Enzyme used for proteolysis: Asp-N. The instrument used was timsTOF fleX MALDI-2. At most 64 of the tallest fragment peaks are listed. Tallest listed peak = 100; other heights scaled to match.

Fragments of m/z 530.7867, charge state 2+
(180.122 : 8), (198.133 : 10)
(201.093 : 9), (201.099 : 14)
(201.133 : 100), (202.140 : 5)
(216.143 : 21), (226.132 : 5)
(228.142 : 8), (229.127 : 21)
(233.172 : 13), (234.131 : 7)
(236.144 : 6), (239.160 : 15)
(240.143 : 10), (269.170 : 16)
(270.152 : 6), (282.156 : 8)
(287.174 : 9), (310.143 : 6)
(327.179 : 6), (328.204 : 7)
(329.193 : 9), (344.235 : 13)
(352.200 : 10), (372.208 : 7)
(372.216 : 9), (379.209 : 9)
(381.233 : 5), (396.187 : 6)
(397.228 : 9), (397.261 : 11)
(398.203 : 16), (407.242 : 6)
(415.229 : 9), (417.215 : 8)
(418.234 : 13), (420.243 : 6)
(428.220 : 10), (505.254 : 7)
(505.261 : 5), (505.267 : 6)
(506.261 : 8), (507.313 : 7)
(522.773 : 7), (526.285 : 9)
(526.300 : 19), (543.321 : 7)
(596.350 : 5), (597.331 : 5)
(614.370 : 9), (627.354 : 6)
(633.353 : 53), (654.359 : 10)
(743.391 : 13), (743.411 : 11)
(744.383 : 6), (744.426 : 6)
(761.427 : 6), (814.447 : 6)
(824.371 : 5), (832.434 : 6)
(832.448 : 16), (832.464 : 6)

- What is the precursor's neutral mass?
  Taking the proton mass 1.00728 off the m/z and then multiplying by 2 gives 1059.559 Da.

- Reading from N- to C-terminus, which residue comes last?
  Alanine, A.

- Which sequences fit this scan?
  1. DIAQKSKAEA | 99%

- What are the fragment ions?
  {"y7-H2O++": 372.21, "y4": 418.23, "b4": 428.22, "y5": 505.26, "y6": 633.35, "y7-H2O": 743.41, "y7-NH3": 744.38, "y7": 761.43, "y8-H2O": 814.45, "y8": 832.45}

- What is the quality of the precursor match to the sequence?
  The m/z should be 530.7853 in theory, so the error is +2.6 ppm.

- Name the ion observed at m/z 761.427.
  The annotation at m/z 761.427 is y7, which stands for the last 7 residues (QKSKAEA), charge 1+.

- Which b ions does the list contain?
  b4.

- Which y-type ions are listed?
  y4, y5, y6, y7 and y8.